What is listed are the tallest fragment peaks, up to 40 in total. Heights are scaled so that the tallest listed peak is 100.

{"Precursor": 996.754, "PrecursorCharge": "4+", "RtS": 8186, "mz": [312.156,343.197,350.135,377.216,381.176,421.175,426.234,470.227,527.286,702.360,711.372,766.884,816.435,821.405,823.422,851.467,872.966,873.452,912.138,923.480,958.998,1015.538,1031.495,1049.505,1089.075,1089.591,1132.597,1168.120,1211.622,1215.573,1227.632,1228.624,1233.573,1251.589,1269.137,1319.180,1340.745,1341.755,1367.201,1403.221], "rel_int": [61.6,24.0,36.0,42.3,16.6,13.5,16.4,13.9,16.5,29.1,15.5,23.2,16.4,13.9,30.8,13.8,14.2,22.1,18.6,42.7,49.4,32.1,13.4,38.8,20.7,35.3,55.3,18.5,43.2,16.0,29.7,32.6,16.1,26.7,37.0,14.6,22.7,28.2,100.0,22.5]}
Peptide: AAVTTTTTTNSMAPVDSASFLATVLEPERTVSLEDTTR (prob. 90%)
Molecular formula: C168H279N45O64S | Theoretical neutral mass: 3982.9681 Da | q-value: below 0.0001 | Observed mass: 3982.987 Da | Order not shown by the fragments: A1-T4, T5-S11, M12-A13, P14-V15, P27-V31, S32-D35, T36-R38
Peaks accounted for: 377.22 y3 | 821.41 y7 | 702.36 y12++ | 766.88 y13++ | 823.42 y14++ | 872.97 y15++ | 923.48 y16++ | 959.00 y17++ | 1015.54 y18++ | 1089.08 y19++ | 1132.60 y20++ | 1168.12 y21++ | 1211.62 y22++ | 1269.14 y23++ | 1367.20 y25++ | 343.20 b4 | 1049.51 b11 | 1251.59 b13 | 426.23 b5-H2O | 527.29 b6-H2O | 1031.50 b11-H2O | 1233.57 b13-H2O | 312.16 internal PVD | 470.23 internal PVDSA

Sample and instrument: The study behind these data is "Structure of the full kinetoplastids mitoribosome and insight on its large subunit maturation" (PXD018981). The study covers Leishmania tarentolae and Trypanosoma cruzi cruzi. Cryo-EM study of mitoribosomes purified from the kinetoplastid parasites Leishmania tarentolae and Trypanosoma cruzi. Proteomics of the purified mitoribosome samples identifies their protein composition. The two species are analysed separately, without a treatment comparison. Proteins were digested with trypsin. The measurements used Q Exactive as the mass spectrometer and HCD for fragmentation.